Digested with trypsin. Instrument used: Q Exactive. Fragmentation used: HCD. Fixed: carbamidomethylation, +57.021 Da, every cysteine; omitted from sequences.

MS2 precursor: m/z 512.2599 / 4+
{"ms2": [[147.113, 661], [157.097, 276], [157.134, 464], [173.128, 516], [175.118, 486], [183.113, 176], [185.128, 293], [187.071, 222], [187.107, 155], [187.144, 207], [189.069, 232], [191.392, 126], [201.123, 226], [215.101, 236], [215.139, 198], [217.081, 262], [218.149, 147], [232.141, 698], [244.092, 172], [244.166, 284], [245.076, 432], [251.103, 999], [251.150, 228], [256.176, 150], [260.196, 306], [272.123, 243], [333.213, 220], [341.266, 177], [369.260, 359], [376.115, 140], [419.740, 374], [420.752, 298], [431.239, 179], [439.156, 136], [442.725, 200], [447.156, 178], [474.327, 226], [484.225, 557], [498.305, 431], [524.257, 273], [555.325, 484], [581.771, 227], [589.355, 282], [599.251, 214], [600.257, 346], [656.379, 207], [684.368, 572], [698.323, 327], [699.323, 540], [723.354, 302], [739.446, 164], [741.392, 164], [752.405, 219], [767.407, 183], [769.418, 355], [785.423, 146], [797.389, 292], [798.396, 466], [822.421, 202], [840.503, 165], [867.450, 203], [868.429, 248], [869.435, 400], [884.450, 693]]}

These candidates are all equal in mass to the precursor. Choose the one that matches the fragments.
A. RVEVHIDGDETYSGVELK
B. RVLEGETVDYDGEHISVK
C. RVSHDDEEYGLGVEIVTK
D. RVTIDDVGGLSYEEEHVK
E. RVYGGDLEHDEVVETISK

Best fit: B
Matched b and y ions stand at 3 for A, 13 for B, 3 for C, 2 for D and 3 for E.

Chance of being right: 99%
Peak annotations: y8 884.45, y1 147.11, b6 684.37, b5 555.33, b4 498.31, b3 369.26, y7 769.42, y9(2+) 524.26, y10(2+) 581.77, y3 333.21, b8-NH3 867.45, y8(2+) 442.73, y4-NH3(2+) 215.14, b7-H2O 767.41, a3 341.27, b2 256.18, b7 785.42, int(DGEH) 439.16